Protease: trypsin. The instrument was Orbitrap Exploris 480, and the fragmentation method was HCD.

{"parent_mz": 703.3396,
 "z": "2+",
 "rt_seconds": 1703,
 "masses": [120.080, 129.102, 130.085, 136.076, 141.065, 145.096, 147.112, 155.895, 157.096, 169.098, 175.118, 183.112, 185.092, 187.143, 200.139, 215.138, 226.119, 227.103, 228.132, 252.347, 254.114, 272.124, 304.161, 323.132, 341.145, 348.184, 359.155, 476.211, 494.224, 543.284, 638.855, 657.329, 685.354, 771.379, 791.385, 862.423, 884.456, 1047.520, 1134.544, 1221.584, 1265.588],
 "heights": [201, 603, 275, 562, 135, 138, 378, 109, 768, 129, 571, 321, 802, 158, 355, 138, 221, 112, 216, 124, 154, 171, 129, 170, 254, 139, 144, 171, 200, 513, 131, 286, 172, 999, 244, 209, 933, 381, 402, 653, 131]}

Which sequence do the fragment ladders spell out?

Precursor record: m/z 703.3396 | charge 2+ | neutral mass 1404.665 Da.

y ions: C-terminus first, starting mass water plus a proton (19.018):
y1 175.118: +156.100 = R
y2 304.161: +129.043 = E
y? 543.284: +239.123 = a gap, left open
y? 657.329: +114.045 = N
y? 771.379: +114.050 = N
y? 884.456: +113.077 = L/I
y? 1047.520: +163.064 = Y
y? 1134.544: +87.024 = S
y? 1221.584: +87.040 = S
From the last y ion to the whole peptide (MH+): 184.09 = a gap that could be P + S

b series from the N-terminal end, starting value H+ (1.007):
b2 185.092: +184.085 = a gap that could be P + S
b3 272.124: +87.032 = S
b4 359.155: +87.031 = S

These steps get as far as <184.085>SSYLNN<239.123>ER, leaving the gaps open. Each L may be isoleucine.

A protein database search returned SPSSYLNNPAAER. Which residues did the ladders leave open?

SP weighs 184.085, for the gap of 184.085.
PAA weighs 239.127, for the gap of 239.123.
Peptide mass: 1404.663 Da (calculated).

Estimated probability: 0.99
Interpreted peaks:
- 136.076: Y immonium
- 157.096: a2
- 169.098: int(PA)
- 175.118: y1
- 185.092: b2
- 200.139: int(LN-CO)
- 228.132: int(LN)
- 254.114: b3-H2O
- 272.124: b3
- 304.161: y2
- 341.145: b4-H2O
- 359.155: b4
- 543.284: y5
- 657.329: y6
- 771.379: y7
- 884.456: y8
- 1047.520: y9
- 1134.544: y10
- 1221.584: y11